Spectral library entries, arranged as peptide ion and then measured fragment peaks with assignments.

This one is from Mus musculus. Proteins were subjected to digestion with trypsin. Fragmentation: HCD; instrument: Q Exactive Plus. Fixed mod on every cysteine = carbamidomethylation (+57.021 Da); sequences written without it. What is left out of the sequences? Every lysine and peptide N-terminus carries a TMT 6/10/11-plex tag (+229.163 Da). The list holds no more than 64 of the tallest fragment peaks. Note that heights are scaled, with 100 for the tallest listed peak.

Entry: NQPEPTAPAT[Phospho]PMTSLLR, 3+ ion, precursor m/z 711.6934
	698.367	100 (b4)
	472.272	99 (b2)
	678.727	92
	817.460	87 (y7)
	230.170	59 (intact tag)
	376.276	55
	252.134	48
	181.097	45 (internal-PT-H2O)
	967.507	37 (b7)
	450.753	34 (y8-H3PO4++)
	1068.586	34 (y10-H3PO4)
	120.081	34
	159.092	31
	589.368	28 (y5)
	903.491	26
	896.468	25 (b6)
	175.119	25 (y1)
	444.270	24
	169.097	23 (internal-AP)
	379.740	23
	110.072	22
	900.497	20 (y8-H3PO4)
	199.108	20 (internal-PT)
	670.373	20 (a4)
	227.103	19 (internal-PE)
	350.111	19 (internal-PAT[Phospho])
	939.514	18 (a7)
	136.076	18
	583.785	18 (y10++)
	720.409	17 (y6)
	344.213	17 (b1)
	479.800	17
	141.102	16 (internal-AP-CO)
	184.097	15
	514.321	15
	102.055	15 (E immonium)
	382.747	15
	795.957	15
	534.796	15 (y10-H3PO4++)
	473.330	15
	789.447	15
	684.730	15
	971.530	15 (y9-H3PO4)
	463.306	14
	345.195	13
	753.399	13
	171.113	12 (internal-PT-CO)
	229.119	12
	101.071	12 (Q immonium)
	878.454	12 (b6-H2O)
	570.390	11
	153.103	11
	667.440	10
	447.314	10
	1166.570	10 (y10)
	334.221	10
	285.166	10
	211.108	9
	183.113	9
	414.250	9
	300.155	9
	486.272	9 (y9-H3PO4++)
	155.082	9
	773.424	8
ID confidence: very high, 99%

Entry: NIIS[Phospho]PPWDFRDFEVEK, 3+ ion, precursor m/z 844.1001
	811.441	100 (precursor-H3PO4+++)
	649.852	78 (y8++)
	639.404	73 (b4-H3PO4)
	120.081	66 (F immonium)
	897.457	64 (y12++)
	230.171	56 (intact tag)
	376.276	55 (y1)
	818.452	42
	817.446	41
	928.530	29
	927.525	26
	136.076	25
	457.298	24 (b2)
	344.214	22 (b1)
	891.988	21
	183.150	17
	1138.092	16
	175.119	16
	679.403	14
	891.492	14
	1134.618	14 (b8-H3PO4)
	570.382	14 (b3)
	110.072	13
	604.390	13 (y3)
	761.435	13
	717.390	12
	505.320	12 (y2)
	646.350	12
	159.092	12 (W immonium)
	227.102	12
	102.055	12 (E immonium)
	689.389	12
	760.934	11
	229.119	11 (internal-EV)
	741.398	11
	988.511	11 (y14-H3PO4++)
	473.332	10
	213.087	10
	629.866	10
	794.443	10
	557.316	10
	429.304	9 (a2)
	805.440	9
	211.144	9
	855.494	9
	811.119	9
	854.490	9
	101.071	8
	184.097	8
	176.160	8
	678.900	8
	226.118	8
	657.417	8
	995.525	8 (y6)
	359.215	7
	354.734	7
	272.173	7
	594.663	7
	629.364	7
	185.092	7
	199.108	7
	169.097	7
	888.450	7 (y12-H2O++)
	211.108	7 (internal-EV-H2O)
ID confidence: very high, 99%

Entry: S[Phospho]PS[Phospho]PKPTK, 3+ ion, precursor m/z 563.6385
	514.847	100 (y5++)
	530.979	69 (precursor-H3PO4+++)
	504.324	53
	498.320	51
	230.170	41 (intact tag)
	536.982	35
	574.376	30 (y3)
	299.191	27
	397.169	24 (b1)
	597.884	20 (y7-H3PO4++)
	376.275	17 (y1)
	465.267	16
	176.160	12
	483.274	11
	514.346	11
	510.329	10
	530.647	10
	668.417	9
	173.149	9
	110.071	9
	659.399	8
	503.990	8
	386.259	7
	669.913	7
	530.003	6
	509.281	6 (b5-H3PO4++)
	708.363	6
	497.985	5
	175.119	5
	667.912	5
	175.157	5
	524.972	5
	677.923	5
	248.181	5
	606.891	5
	554.349	5
	455.318	5
	317.203	5
	492.315	4
	143.118	4
	530.324	4
	558.267	4 (b5++)
	874.562	4
	536.649	4
	136.076	4
	542.278	4
	716.900	4
	493.233	3
	653.400	3
	506.312	3
	518.283	3
	646.875	3 (y7++)
	155.126	3
	870.553	3
	678.917	3
	384.243	3
	677.419	3
	676.915	3
	662.406	3
	505.842	3 (y5-H2O++)
	469.296	3
	632.894	3
	188.160	3
	466.324	3 (y4++)
ID confidence: very high, 99%